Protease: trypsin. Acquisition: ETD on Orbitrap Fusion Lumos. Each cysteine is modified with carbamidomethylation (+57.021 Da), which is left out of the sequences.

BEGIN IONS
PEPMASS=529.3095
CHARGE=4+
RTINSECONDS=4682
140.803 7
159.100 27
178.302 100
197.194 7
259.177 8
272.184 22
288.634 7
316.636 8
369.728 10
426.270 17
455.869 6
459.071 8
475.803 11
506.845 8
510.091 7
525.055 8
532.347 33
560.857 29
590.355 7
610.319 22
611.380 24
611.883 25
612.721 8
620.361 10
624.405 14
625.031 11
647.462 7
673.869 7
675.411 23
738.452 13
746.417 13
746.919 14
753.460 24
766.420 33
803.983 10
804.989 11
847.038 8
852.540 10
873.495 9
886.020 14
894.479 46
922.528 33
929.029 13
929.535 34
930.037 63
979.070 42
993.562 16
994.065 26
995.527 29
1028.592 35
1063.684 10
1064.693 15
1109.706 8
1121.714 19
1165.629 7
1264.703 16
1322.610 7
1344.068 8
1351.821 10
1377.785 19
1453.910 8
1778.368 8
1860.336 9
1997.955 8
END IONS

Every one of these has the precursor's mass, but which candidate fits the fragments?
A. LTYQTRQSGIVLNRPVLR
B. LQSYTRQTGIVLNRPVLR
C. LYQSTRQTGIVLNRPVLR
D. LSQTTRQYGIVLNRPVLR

Choose B, LQSYTRQTGIVLNRPVLR. The counts of c and z ions that match are 17 for A, 26 for B, 24 for C and 17 for D.

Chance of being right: 99%
What each peak is: c7 = 894.479; c17^2 = 979.070; z9^2 = 532.347; c6 = 766.420; c16^2 = 922.528; z10^2 = 560.857; c8 = 995.527; z1 = 159.100; z11^2 isotope = 611.883; z13^2 = 753.460; z11^2 = 611.380; z12^2 = 675.411; z2 = 272.184; c5 = 610.319; z10+H = 1121.714; c12 = 1377.785; z7^2 = 426.270; c11 = 1264.703; z9+H = 1064.693; z5 = 624.405; c13^2 isotope = 746.919; z16^2 = 929.029; c13^2 = 746.417; z6 = 738.452; z8^2 = 475.803; z7+H = 852.540; z6^2 = 369.728; z9 = 1063.684; z14^2 = 803.983; c2 = 259.177; c10 = 1165.629